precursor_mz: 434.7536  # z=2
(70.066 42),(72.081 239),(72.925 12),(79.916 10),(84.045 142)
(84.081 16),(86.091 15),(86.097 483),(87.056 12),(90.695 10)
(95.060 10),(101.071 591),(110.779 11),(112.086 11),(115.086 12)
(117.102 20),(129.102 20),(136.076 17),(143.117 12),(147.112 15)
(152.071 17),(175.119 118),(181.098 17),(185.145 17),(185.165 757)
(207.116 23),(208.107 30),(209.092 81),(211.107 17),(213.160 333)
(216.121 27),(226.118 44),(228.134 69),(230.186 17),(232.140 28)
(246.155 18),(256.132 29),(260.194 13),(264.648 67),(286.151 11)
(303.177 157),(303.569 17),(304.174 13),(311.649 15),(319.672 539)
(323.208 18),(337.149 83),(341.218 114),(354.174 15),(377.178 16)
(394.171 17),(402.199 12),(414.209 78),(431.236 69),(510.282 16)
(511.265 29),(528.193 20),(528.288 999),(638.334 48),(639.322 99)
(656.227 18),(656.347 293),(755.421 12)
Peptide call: LVQPQGAR
Probability correct: 99%
Chemical formula: C37H65N13O11
Matched intensity: 79%
Cleavages seen: 7 of 7
Measured neutral mass: 867.493 Da
Order not fixed by the main ion series: none
Fragment assignments: 175.119 y1; 246.155 y2; 303.177 y3; 431.236 y4; 216.121 y4^2+; 528.288 y5; 264.648 y5^2+; 656.347 y6; 755.421 y7; 213.160 b2; 341.218 b3; 286.151 y3-NH3; 414.209 y4-NH3; 511.265 y5-NH3; 256.132 y5-NH3^2+; 639.322 y6-NH3; 323.208 b3-H2O; 185.165 a2; 226.118 int(QP); 228.134 int(VQ); 70.066 imm P; 72.081 imm V; 84.045 imm Q-NH3; 86.097 imm L/I; 101.071 imm Q; 112.086 imm R-NH3

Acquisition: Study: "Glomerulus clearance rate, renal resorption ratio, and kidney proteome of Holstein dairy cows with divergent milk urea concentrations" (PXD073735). The sample under study is from Bos taurus. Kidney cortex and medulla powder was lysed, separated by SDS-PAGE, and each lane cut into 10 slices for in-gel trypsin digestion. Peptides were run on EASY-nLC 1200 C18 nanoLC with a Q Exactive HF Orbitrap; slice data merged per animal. The peptides come from proteins digested with trypsin. Measurements were performed with Q Exactive HF as the instrument.